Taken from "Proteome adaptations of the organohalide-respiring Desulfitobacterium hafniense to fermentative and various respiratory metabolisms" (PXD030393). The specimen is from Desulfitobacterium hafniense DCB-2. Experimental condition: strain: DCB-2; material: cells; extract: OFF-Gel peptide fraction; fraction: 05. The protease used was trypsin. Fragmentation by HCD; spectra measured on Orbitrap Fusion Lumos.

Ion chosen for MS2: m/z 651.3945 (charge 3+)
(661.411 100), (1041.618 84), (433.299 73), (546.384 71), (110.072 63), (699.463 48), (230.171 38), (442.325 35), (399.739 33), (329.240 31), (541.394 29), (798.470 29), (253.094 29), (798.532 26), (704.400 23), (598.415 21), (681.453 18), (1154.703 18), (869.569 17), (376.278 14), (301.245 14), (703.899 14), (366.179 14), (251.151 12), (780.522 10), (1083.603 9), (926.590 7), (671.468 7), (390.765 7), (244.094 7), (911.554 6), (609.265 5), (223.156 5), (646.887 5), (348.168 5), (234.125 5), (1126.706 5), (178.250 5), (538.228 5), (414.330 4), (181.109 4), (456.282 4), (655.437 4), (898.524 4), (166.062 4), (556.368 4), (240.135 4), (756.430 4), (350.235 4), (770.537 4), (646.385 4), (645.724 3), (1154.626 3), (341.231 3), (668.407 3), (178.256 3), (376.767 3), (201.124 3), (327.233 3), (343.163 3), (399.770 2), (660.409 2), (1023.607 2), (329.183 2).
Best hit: (+229.16)-VIVGTVAGDLHDIGK(+229.16), probability 99%
Modifications: a TMT 6/10/11-plex tag on the N-terminus and a TMT 6/10/11-plex tag on K15; Formula: C82[13C]8H152N20[15N]2O25; Precursor error: +5.6 ppm; Explained intensity: 92%; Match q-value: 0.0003; From protein: Cobalamin B12-binding domain protein (Dhaf_4321, B8FUQ6); Residues: 90-104; Organism: Desulfitobacterium hafniense; Observed mass: 1951.162 Da
Fragment ions: 376.278 -> y1, 433.299 -> y2, 546.384 -> y3, 661.411 -> y4, 798.470 -> y5, 399.739 -> y5++, 911.554 -> y6, 456.282 -> y6++, 1083.603 -> y8, 329.240 -> b1, 442.325 -> b2, 541.394 -> b3, 598.415 -> b4, 699.463 -> b5, 798.532 -> b6, 869.569 -> b7, 926.590 -> b8, 1041.618 -> b9, 1154.703 -> b10, 646.385 -> b11++, 703.899 -> b12++, 681.453 -> b5-H2O, 780.522 -> b6-H2O, 1023.607 -> b9-H2O, 301.245 -> a1, 414.330 -> a2, 671.468 -> a5, 770.537 -> a6, 1126.706 -> a10, 645.724 -> precursor-NH3+++, 201.124 -> internal-TV, 223.156 -> internal-LH-CO, 244.094 -> internal-AGD, 251.151 -> internal-LH, 253.094 -> internal-HD, 329.183 -> internal-GTVA, 343.163 -> internal-VAGD, 366.179 -> internal-DLH, 110.072 -> imm. H, 230.171 -> intact tag, 646.887 -> b11++ isotope, 704.400 -> b12++ isotope